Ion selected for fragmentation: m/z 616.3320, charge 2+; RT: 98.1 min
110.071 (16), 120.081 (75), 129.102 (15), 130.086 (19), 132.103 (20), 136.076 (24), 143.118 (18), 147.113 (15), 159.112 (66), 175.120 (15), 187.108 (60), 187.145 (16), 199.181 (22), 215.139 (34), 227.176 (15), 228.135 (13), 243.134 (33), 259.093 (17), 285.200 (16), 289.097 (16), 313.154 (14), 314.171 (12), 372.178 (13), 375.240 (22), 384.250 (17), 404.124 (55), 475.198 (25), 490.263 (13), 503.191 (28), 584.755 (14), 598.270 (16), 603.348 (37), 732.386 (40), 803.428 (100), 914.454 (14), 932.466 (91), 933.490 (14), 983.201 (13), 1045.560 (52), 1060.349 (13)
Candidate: SVLEAELDSIR (very strong)
Molecular formula: C52H90N14O20; Monoisotopic mass: 1230.6456 Da; Precursor error: +3.1 ppm; Matched intensity: 52%; Bonds covered: 8 of 10; From protein: 2-amino-3-ketobutyrate coenzyme A ligase, mitochondrial (gcat, Q6NWC4); Position in protein: 68-78; Peptide ends: one end was not made by the enzyme; Order not fixed by the main ion series: S1-V2, S9-I10
Annotation: 175.12 is y1, 375.24 is y3, 490.26 is y4, 603.35 is y5, 732.39 is y6, 803.43 is y7, 932.47 is y8, 1045.56 is y9, 187.11 is b2, 914.45 is y8-H2O, 159.11 is a2, 215.14 is internal LE-CO, 243.13 is internal LE, 314.17 is internal LEA

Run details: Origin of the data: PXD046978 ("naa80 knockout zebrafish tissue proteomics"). The biological material was derived from Danio rerio. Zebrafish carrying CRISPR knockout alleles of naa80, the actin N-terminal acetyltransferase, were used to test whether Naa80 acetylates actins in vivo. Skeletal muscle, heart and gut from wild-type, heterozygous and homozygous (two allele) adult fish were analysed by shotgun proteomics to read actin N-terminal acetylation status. The sample: material: gut; genotype: wild type. Cleavage enzyme: trypsin. Which instrument and fragmentation? Orbitrap Exploris 480 and HCD.